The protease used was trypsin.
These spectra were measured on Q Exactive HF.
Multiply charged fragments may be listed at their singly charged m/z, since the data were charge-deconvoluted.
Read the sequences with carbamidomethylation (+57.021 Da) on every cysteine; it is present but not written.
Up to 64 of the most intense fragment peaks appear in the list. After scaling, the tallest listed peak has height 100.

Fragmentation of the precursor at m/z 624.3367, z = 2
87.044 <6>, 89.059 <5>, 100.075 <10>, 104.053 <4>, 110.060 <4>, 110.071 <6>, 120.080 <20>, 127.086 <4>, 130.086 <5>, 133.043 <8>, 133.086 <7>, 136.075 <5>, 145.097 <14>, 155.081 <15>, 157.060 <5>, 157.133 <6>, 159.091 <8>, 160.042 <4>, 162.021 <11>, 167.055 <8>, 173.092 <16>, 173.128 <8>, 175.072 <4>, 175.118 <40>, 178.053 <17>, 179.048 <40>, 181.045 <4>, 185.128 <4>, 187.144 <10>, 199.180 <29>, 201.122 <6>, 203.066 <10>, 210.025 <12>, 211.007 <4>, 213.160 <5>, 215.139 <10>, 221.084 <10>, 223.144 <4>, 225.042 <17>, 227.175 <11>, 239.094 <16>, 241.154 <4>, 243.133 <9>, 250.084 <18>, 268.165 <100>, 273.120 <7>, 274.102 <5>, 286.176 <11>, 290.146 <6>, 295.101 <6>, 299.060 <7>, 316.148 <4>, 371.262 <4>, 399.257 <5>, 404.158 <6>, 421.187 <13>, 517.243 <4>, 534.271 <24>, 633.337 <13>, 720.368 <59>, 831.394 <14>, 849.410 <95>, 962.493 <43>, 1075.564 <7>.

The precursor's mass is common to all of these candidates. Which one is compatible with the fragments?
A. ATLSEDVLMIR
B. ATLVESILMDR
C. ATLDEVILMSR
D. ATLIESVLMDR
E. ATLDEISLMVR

Final answer: D, ATLIESVLMDR.

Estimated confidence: 99%
Peak identities: imm M (104.053) | a2 (145.097) | b2-H2O (155.081) | b2 (173.092) | y1 (175.118) | int TL-CO (187.144) | int LI-CO (199.180) | int VL (213.160) | int TL (215.139) | int LI (227.175) | int IE (243.133) | b3-H2O (268.165) | y2-NH3 (273.120) | b3 (286.176) | y2 (290.146) | int ESV (316.148) | a4 (371.262) | b4 (399.257) | y3-NH3 (404.158) | y3 (421.187) | y4-NH3 (517.243) | y4 (534.271) | y5 (633.337) | y6 (720.368) | y7-H2O (831.394) | y7 (849.410) | y8 (962.493)